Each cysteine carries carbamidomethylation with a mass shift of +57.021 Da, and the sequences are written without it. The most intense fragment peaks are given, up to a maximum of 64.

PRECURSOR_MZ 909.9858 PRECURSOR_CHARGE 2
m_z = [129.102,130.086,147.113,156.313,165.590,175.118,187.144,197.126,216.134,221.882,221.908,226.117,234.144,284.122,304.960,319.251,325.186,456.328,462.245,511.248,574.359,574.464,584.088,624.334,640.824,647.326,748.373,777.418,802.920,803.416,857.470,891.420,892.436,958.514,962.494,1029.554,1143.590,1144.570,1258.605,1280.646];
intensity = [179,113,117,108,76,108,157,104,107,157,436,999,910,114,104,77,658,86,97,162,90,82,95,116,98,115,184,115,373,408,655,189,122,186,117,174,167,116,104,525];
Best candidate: LTPQVHNATPGELNISK (99%)
Chemical formula: C79H131N23O26
Theoretical neutral mass: 1817.9636 Da
Precursor error: -3.6 ppm
Intensity explained: 76%
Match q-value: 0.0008
Taxon: Mus musculus
Peak identities: y1 = 147.113; y2 = 234.144; y5 = 574.359; y8 = 857.470; y9 = 958.514; y10 = 1029.554; y11 = 1143.590; y12 = 1280.646; y12^2 = 640.824; y15^2 = 802.920; b9 = 962.494; y1-18 = 129.102; y1-17 = 130.086; y2-18 = 216.134; b2-18 = 197.126; a2 = 187.144; internal-PQ = 226.117; internal-PGE = 284.122; internal-PQV = 325.186; internal-PQVH = 462.245; internal-PGELN = 511.248; internal-PGELNI = 624.334; internal-PQVHNA = 647.326; y15^2+i = 803.416

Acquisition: This one is from Mus musculus. Sample details: material: male germ cells; fraction: fraction 3. Enzyme: trypsin. How were the spectra acquired? On Q Exactive HF, using HCD.